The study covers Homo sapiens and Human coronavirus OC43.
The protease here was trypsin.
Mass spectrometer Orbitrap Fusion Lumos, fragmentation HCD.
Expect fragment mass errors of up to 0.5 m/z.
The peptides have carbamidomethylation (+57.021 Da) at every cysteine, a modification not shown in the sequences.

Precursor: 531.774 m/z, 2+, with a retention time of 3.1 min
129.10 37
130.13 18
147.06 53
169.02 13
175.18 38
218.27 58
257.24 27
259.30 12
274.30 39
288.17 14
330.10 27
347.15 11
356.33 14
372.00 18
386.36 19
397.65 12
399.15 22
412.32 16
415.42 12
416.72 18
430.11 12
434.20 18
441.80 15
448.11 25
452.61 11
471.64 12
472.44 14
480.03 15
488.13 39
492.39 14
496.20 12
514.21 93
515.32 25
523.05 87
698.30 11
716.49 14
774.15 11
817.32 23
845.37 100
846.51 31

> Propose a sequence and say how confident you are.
{"REISETEAK": 0.99}

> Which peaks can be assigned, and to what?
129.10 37 a1
130.13 18 none
147.06 53 y1
169.02 13 none
175.18 38 none
218.27 58 y2
257.24 27 none
259.30 12 none
274.30 39 none
288.17 14 none
330.10 27 y3-NH3
347.15 11 y3
356.33 14 none
372.00 18 none
386.36 19 none
397.65 12 none
399.15 22 b3
412.32 16 none
415.42 12 none
416.72 18 none
430.11 12 y4-H2O
434.20 18 none
441.80 15 none
448.11 25 y4
452.61 11 none
471.64 12 none
472.44 14 none
480.03 15 none
488.13 39 none
492.39 14 none
496.20 12 none
514.21 93 none
515.32 25 none
523.05 87 precursor-H2O++
698.30 11 b6-H2O
716.49 14 b6
774.15 11 none
817.32 23 none
845.37 100 b7
846.51 31 b7 isotope